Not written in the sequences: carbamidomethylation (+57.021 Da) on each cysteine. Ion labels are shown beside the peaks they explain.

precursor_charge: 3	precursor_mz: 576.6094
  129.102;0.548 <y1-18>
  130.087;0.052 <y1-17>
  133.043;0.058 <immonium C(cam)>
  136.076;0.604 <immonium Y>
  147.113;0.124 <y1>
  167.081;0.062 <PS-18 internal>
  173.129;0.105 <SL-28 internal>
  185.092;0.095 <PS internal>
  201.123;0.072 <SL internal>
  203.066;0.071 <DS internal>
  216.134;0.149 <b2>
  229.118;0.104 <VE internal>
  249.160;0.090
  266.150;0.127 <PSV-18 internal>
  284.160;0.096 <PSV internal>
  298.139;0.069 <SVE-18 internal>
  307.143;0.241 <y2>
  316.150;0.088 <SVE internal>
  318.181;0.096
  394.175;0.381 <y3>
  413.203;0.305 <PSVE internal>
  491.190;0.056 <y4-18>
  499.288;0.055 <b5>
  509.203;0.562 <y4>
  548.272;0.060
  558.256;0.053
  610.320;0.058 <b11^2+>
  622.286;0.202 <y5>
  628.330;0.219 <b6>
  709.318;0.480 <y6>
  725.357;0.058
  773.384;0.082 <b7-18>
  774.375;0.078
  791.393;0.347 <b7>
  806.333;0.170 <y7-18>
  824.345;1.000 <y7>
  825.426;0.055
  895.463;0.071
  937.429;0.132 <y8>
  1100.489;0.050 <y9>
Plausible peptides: {"SKPSVEYIDSLDSCK": 0.99}
Modifications: only the fixed ones
Elemental formula: C73H118N18O28S
Precursor mass error: -1.2 ppm
Share of listed intensity explained: 92%
Bonds covered: 11 of 14
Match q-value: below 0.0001
Measured neutral mass: 1726.806 Da
Order taken from the database: S1-K2, P3-V5

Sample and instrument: The sample derives from Schistosoma mansoni. Recorded for this sample: material: esophageal fragment; time: adult, 45 days after mouse infection. Digest: trypsin.